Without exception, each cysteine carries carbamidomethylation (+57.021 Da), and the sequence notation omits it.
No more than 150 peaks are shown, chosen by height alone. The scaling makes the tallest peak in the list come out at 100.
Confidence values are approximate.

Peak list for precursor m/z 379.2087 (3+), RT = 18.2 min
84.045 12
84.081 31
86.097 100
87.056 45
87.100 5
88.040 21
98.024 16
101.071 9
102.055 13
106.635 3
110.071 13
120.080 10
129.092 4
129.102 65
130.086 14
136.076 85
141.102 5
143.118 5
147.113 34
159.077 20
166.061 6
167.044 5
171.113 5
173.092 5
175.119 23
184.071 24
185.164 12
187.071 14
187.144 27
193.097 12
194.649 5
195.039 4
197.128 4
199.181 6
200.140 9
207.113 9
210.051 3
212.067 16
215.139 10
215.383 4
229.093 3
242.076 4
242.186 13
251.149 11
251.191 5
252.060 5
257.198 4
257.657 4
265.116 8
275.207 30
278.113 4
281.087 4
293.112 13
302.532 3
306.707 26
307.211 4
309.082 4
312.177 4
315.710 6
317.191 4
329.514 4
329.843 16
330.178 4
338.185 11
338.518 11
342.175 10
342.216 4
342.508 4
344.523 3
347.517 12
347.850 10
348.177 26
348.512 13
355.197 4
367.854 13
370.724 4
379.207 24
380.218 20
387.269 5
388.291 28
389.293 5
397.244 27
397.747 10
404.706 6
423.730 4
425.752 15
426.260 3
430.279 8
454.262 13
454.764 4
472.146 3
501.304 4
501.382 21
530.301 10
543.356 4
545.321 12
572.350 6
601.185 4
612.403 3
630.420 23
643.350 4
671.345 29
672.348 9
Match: NNGGYEIIKK
Reliability: very high
Alternative assignments: -
Modified residues: none; Calculated monoisotopic mass: 1134.6033 Da; Precursor mass error: +0.8 ppm; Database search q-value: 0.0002; Order not fixed by the main ion series: none
Labelled peaks:
- 84.045: immonium E-H2O
- 84.081: immonium K-NH3
- 86.097: immonium L/I
- 87.056: a1
- 87.100: immonium L/I isotope
- 102.055: immonium E
- 129.102: y1-H2O
- 130.086: y1-NH3
- 136.076: immonium Y
- 147.113: y1
- 194.649: y3++
- 212.067: b2-NH3
- 229.093: b2
- 242.186: internal-IK
- 251.191: y4++
- 257.198: y2-H2O
- 265.116: internal-YE-CO
- 275.207: y2
- 278.113: internal-GGY
- 293.112: internal-YE
- 306.707: y5-H2O++
- 307.211: y5-H2O++ isotope
- 315.710: y5++
- 379.207: parent+++
- 388.291: y3
- 389.293: y3 isotope
- 397.244: y6++
- 397.747: y6++ isotope
- 425.752: y7++
- 454.262: y8++
- 454.764: y8++ isotope
- 612.403: y5-H2O
- 630.420: y5

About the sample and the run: The peptides come from proteins digested with trypsin. Source instrument: Q Exactive HF.